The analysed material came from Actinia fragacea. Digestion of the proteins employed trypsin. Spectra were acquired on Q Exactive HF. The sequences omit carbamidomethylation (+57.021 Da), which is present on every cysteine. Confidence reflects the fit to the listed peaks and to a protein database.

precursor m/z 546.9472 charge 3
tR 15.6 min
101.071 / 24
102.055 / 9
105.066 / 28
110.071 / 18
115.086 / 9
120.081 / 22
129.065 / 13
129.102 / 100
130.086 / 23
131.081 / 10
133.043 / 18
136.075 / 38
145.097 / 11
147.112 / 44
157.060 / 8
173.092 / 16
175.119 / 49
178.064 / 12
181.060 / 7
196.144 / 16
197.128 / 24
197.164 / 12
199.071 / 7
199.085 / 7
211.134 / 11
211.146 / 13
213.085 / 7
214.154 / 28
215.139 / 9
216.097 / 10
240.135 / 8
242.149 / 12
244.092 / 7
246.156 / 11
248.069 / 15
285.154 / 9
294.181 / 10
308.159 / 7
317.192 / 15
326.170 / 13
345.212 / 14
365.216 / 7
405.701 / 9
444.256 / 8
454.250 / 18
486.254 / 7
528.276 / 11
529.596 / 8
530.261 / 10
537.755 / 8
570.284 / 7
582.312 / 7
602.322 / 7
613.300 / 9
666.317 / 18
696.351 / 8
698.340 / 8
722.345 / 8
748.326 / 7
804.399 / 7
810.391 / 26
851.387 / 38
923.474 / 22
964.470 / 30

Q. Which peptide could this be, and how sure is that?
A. QITASSQLNNQHAAR
ID confidence: near certain, 99%
Alternatives: n/a

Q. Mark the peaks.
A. 101.071 (a1), 110.071 (immonium H), 175.119 (y1), 214.154 (a2), 242.149 (b2), 246.156 (y2), 317.192 (y3), 326.170 (b3-17), 405.701 (y7^2), 454.250 (y4), 570.284 (b6-18), 582.312 (y5), 613.300 (y11^2), 696.351 (y6), 698.340 (b7-18), 810.391 (y7), 923.474 (y8)

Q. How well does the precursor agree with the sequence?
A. Theoretical m/z = 546.9484, thus error = -2.2 ppm.

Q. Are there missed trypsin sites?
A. No.

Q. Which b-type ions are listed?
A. b2.

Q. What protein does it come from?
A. Uncharacterized protein LOC116296305 (LOC116296305, A0A6P8I638, Actinia tenebrosa), residues 720 to 734.